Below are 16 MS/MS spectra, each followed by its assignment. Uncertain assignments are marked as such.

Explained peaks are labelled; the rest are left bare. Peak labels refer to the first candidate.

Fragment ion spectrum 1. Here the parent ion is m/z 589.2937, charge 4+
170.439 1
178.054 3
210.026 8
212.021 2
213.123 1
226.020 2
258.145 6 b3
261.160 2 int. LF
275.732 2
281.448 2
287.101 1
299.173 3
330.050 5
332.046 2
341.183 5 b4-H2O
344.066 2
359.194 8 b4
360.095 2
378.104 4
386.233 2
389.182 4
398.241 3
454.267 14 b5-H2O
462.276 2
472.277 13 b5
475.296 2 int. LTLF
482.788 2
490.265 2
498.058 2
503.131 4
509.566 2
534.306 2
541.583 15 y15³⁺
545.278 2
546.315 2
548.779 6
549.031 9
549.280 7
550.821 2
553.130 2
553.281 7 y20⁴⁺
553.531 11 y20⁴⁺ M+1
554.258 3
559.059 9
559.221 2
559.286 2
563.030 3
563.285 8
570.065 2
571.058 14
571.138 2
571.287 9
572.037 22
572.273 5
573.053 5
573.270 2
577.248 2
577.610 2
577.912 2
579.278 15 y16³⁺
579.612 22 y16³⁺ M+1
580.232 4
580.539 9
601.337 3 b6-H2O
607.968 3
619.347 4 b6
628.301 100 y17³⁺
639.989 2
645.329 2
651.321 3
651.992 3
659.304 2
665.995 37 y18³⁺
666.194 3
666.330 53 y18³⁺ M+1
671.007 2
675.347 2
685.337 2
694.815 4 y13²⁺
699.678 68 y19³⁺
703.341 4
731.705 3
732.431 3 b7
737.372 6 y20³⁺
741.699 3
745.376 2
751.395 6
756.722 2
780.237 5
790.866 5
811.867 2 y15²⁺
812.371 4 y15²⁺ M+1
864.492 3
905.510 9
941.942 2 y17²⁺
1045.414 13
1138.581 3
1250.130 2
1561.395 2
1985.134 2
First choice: SGLTLFLPHAYEGQGPEHSSAR (fairly confident)
Precursor error: +0.2 ppm
Bond coverage: 7 of 21
Precursor neutral mass: 2353.146 Da
Residues the ladder does not order: S1-G2, P8-H9, A10-R22

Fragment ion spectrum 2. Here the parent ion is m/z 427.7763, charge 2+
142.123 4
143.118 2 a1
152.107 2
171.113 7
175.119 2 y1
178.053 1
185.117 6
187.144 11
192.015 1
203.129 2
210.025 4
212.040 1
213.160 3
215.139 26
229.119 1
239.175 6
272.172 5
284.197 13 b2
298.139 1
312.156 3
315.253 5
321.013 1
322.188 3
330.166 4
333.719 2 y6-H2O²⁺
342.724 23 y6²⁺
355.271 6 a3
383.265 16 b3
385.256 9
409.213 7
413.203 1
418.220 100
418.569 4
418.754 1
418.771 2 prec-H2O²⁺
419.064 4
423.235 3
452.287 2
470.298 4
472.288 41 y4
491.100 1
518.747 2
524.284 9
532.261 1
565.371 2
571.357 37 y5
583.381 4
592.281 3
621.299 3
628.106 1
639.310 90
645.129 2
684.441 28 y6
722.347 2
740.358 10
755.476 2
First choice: K[+42.0106]IVLPSR (leaning); alternatively [+42.0106]-KIVLPSR (doubtful)
The site of the modification is ambiguous.
Precursor neutral mass: 853.538 Da

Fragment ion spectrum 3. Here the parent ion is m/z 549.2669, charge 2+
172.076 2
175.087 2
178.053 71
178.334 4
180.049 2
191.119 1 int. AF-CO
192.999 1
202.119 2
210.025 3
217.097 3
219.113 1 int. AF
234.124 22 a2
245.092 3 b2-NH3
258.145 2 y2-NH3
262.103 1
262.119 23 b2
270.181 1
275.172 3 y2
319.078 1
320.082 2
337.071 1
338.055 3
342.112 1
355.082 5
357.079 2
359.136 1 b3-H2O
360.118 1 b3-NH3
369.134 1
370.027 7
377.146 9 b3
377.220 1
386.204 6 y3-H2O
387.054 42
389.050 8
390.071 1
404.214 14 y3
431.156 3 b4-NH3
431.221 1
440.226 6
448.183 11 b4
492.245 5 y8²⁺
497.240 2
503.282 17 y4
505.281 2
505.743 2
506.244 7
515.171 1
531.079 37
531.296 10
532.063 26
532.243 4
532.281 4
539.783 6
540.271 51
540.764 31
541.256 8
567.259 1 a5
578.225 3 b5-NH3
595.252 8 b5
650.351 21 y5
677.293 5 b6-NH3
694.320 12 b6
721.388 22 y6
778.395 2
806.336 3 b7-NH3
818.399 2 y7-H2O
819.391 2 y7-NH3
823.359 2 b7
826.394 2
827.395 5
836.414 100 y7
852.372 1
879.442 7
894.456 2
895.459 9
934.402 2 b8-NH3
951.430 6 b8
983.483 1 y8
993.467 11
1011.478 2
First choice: NFDAFVEQK (confident)
Precursor error: +0.3 ppm
Bond coverage: 8 of 8
Precursor neutral mass: 1096.519 Da
Residues the ladder does not order: none

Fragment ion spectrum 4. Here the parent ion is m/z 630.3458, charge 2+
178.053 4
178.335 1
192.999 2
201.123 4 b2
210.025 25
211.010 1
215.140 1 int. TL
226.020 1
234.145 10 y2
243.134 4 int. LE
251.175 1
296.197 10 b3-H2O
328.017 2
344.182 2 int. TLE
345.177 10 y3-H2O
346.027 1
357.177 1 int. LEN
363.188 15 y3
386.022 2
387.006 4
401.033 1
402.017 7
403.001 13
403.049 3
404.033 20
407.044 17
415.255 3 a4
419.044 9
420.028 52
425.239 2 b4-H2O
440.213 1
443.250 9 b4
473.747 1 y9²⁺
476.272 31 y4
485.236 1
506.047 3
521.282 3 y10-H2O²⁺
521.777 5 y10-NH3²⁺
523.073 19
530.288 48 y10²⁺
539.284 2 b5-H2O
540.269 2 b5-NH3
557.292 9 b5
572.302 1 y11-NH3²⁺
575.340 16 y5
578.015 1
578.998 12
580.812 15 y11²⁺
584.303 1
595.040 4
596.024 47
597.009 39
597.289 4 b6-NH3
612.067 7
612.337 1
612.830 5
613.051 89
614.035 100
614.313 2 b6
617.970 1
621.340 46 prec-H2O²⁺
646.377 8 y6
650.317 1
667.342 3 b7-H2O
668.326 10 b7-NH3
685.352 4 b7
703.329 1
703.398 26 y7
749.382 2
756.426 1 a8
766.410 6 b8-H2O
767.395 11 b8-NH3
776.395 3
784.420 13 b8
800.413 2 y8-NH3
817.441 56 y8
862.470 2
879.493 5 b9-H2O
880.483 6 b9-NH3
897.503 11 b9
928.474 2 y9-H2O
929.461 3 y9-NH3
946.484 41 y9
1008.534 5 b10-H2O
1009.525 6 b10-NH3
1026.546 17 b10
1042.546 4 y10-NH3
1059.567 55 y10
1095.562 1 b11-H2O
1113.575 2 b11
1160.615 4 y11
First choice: VTLENGAVLESK (confident)
Precursor error: +0.1 ppm
Bond coverage: 11 of 11
Precursor neutral mass: 1258.677 Da
Residues the ladder does not order: none

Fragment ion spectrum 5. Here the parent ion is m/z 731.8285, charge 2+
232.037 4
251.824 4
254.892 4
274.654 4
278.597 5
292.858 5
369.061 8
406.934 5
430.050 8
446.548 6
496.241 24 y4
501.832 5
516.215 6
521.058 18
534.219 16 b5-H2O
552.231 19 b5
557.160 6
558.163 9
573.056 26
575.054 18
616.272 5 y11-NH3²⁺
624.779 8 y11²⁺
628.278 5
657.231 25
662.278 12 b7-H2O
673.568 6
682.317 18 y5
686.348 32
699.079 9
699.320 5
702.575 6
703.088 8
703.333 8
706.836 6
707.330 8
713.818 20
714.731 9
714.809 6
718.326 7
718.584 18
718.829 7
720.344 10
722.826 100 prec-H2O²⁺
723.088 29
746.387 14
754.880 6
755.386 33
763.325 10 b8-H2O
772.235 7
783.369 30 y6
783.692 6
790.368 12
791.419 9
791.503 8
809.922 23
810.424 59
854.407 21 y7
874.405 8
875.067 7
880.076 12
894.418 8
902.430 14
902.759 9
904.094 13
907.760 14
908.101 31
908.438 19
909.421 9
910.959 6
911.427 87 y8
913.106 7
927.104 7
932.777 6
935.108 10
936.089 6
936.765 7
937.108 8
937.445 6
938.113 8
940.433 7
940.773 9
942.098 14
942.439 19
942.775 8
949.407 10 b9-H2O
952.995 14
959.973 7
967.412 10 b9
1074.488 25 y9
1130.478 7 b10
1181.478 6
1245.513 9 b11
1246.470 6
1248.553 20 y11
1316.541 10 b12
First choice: VDSSYGATWYDAK (confident)
Precursor error: +0.8 ppm
Bond coverage: 10 of 12
Precursor neutral mass: 1461.642 Da
Residues the ladder does not order: V1-D2

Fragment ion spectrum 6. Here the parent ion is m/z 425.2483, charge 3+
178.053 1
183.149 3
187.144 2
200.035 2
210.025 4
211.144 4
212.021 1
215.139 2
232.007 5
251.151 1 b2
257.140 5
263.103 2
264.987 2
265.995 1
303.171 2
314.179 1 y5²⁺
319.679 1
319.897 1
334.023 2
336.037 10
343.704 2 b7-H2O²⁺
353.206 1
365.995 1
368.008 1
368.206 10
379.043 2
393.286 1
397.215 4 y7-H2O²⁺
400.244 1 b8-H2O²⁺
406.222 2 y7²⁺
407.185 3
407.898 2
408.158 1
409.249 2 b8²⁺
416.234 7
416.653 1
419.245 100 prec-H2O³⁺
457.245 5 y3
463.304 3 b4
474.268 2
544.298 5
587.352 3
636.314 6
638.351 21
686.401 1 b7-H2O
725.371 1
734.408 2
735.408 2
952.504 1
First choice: LHLVPSGIFYK (fairly confident)
Precursor error: +0.0 ppm
Bond coverage: 4 of 10
Precursor neutral mass: 1272.723 Da
Residues the ladder does not order: L1-H2, L3-V4, P5-S6, G7-I8, F9-K11

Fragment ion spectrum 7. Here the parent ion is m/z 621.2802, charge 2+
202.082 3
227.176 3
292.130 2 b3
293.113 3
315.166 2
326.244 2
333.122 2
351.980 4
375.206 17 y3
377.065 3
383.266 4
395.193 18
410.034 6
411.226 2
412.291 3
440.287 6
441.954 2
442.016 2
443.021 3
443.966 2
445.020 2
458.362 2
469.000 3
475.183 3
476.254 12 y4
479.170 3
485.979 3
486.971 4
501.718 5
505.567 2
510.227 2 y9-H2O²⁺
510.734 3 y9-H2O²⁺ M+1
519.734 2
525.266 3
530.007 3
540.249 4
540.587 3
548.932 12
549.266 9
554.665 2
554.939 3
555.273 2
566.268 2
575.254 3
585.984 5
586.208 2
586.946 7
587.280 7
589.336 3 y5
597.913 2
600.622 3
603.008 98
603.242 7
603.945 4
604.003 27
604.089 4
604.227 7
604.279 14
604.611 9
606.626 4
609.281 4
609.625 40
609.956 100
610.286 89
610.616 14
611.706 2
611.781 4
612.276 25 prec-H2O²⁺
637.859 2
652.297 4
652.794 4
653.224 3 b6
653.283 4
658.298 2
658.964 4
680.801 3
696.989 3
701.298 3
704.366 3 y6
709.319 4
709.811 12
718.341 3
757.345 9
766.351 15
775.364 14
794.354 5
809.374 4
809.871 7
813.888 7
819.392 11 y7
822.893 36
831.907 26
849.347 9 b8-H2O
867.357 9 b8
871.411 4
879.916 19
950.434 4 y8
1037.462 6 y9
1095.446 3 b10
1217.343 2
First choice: FGSMDDLTPMK (fairly confident)
Precursor error: -0.8 ppm
Bond coverage: 8 of 10
Precursor neutral mass: 1240.546 Da
Residues the ladder does not order: F1-G2, P9-M10

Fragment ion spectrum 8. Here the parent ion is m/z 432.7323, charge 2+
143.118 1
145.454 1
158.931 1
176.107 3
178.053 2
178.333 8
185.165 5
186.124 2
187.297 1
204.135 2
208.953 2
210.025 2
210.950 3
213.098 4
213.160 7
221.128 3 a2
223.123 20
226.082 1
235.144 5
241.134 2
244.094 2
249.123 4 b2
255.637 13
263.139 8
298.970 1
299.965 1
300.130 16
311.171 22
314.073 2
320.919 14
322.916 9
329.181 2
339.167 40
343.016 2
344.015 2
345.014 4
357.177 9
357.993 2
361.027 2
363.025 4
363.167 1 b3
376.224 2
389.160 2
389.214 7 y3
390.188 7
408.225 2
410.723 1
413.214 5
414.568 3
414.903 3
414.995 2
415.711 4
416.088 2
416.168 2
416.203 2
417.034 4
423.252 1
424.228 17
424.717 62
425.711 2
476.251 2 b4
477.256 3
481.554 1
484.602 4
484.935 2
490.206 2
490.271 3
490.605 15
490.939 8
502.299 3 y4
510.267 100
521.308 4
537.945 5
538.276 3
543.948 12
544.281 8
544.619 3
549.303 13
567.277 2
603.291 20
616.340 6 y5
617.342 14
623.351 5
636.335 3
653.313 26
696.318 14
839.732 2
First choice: FTNIVDR (leaning)
Precursor neutral mass: 863.450 Da

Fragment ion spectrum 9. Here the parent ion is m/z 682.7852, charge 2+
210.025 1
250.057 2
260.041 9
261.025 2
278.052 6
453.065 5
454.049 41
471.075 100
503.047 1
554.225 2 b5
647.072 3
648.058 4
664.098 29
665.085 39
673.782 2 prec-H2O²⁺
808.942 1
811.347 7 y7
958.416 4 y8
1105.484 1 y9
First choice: SGDFFGTDEFDK (fairly confident)
Precursor error: -0.7 ppm
Bond coverage: 3 of 11
Precursor neutral mass: 1363.556 Da
Residues the ladder does not order: S1-D3, G6-K12

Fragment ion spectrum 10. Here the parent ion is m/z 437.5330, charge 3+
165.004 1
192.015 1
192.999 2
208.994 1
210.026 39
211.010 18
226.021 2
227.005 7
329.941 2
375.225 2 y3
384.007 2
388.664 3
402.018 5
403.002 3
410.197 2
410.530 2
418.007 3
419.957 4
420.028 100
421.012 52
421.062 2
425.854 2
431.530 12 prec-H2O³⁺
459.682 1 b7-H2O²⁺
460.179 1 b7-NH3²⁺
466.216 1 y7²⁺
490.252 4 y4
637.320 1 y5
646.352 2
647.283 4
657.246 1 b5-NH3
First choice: QNHM[+15.9949]FFDVEK (fairly confident)
Precursor error: +0.8 ppm
Bond coverage: 4 of 9
Precursor neutral mass: 1309.577 Da
Residues the ladder does not order: Q1-H3, M4-F5, V8-K10

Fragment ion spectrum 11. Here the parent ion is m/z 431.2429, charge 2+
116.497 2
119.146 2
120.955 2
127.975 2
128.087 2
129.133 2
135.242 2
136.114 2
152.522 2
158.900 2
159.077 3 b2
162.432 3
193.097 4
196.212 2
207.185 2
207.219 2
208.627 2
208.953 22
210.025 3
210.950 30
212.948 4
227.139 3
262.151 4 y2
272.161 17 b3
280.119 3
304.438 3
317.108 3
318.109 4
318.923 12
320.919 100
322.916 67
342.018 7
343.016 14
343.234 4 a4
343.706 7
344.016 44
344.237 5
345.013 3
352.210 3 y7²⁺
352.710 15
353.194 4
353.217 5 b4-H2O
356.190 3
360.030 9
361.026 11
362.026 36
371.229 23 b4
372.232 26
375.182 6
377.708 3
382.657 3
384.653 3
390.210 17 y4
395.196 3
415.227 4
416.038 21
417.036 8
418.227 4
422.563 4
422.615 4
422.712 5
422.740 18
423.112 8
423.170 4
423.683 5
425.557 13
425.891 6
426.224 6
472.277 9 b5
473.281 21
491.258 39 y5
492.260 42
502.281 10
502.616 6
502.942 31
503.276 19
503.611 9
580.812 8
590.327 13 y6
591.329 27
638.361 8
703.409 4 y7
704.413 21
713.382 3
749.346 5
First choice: SALVTGASR (fairly confident)
Precursor error: -0.4 ppm
Bond coverage: 5 of 8
Precursor neutral mass: 860.471 Da
Residues the ladder does not order: S1-A2, G6-A7, S8-R9

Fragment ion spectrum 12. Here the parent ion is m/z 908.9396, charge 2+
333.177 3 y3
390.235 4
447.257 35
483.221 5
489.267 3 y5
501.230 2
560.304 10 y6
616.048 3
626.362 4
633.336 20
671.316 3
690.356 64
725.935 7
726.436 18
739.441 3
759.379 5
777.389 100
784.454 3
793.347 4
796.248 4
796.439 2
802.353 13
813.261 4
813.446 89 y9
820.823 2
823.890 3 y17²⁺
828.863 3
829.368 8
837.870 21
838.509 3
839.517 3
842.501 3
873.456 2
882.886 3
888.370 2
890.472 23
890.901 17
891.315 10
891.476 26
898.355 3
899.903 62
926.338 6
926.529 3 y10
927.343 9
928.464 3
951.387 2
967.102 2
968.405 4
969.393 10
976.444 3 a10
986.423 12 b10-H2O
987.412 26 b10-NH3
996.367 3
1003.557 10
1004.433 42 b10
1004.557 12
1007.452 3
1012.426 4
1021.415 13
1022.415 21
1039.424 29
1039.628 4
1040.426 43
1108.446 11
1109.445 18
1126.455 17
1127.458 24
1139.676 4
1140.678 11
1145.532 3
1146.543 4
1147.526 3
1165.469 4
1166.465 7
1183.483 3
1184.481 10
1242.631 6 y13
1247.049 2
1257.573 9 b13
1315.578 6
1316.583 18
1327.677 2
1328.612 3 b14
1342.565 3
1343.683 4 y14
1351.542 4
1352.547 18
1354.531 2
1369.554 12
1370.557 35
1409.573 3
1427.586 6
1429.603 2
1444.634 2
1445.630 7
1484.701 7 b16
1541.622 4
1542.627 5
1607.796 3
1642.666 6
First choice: GLMGDTSDNIPGVAGVGEK (fairly confident)
Precursor error: -1.4 ppm
Bond coverage: 8 of 18
Precursor neutral mass: 1815.865 Da
Residues the ladder does not order: G1-L2, M3-D5, S7-N9, P11-V13, G15-V16, G17-K19

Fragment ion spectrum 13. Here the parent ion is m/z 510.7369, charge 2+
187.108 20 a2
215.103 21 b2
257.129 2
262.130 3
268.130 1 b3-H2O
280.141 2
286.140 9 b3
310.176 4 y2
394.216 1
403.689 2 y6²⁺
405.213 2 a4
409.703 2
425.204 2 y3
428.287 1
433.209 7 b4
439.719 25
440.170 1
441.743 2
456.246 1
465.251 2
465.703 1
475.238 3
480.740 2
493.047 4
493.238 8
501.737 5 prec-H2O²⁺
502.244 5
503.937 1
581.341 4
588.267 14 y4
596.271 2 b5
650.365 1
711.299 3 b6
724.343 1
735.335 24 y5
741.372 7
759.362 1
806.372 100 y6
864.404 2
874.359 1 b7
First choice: DVAFYDYK (confident)
Precursor error: -0.7 ppm
Bond coverage: 6 of 7
Precursor neutral mass: 1019.459 Da
Residues the ladder does not order: D1-V2

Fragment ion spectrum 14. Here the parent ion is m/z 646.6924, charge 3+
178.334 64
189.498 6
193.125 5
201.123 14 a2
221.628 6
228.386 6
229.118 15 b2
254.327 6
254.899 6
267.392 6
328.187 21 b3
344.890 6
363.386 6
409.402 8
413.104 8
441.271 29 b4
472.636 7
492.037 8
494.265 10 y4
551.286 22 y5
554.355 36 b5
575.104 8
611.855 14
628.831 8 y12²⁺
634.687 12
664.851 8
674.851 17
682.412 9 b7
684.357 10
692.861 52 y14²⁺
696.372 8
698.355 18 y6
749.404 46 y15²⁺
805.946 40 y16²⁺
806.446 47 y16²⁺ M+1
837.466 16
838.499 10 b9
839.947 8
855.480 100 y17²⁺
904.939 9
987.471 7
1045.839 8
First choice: DIVLIGAGVLSTTFGSM[+15.9949]LK (confident)
Precursor error: +0.5 ppm
Bond coverage: 9 of 18
Precursor neutral mass: 1937.055 Da
Residues the ladder does not order: D1-I2, G6-A7, G8-V9, L10-T13, S16-K19

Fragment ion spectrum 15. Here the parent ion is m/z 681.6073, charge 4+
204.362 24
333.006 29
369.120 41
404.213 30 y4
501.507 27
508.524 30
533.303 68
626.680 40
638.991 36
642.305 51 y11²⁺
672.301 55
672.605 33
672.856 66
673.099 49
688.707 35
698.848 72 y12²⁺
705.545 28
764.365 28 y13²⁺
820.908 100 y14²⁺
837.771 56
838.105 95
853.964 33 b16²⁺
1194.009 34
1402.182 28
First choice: VNPSSVILSSVLMLEHLGWQEAADK (fairly confident)
Precursor error: +0.0 ppm
Bond coverage: 6 of 24
Precursor neutral mass: 2722.400 Da
Residues the ladder does not order: V1-V11, E15-H16, L17-E21, A22-K25

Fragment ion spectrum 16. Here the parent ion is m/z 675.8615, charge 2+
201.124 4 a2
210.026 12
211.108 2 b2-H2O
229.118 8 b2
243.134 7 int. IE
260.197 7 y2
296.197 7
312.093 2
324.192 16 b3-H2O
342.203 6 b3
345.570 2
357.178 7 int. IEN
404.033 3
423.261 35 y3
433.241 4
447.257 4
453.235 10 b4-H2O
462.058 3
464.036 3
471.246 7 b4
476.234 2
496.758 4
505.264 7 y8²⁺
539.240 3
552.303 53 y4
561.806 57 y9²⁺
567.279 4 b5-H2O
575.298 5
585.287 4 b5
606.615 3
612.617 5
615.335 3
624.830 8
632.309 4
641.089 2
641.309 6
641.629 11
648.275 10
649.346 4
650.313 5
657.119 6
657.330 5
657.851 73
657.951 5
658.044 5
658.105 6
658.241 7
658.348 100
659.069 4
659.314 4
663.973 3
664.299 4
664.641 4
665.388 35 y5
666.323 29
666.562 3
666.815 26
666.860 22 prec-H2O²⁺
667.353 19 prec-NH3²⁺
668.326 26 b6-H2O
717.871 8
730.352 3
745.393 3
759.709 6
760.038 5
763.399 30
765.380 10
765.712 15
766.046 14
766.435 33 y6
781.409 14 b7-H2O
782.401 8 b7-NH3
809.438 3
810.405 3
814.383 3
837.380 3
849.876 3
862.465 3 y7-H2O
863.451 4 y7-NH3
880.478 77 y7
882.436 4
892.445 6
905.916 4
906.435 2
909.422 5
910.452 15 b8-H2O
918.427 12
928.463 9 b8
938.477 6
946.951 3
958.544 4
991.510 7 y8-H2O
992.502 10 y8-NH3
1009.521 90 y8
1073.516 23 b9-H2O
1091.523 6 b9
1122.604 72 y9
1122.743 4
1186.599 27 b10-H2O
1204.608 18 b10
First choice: EVIENTIEYLK (confident)
Precursor error: +0.4 ppm
Bond coverage: 9 of 10
Precursor neutral mass: 1349.708 Da
Residues the ladder does not order: E1-V2

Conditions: The biological material was derived from Staphylococcus aureus. Recorded for this sample: strain: USA300 JE2; material: cells; medium: tryptic soy agar with 100 mM MgCl2; time: 24 h growth; extract: streptavidin enrichment of probe-labelled proteins. Digestion protease: trypsin. Instrument used: LTQ Orbitrap. Fragmentation used: CID.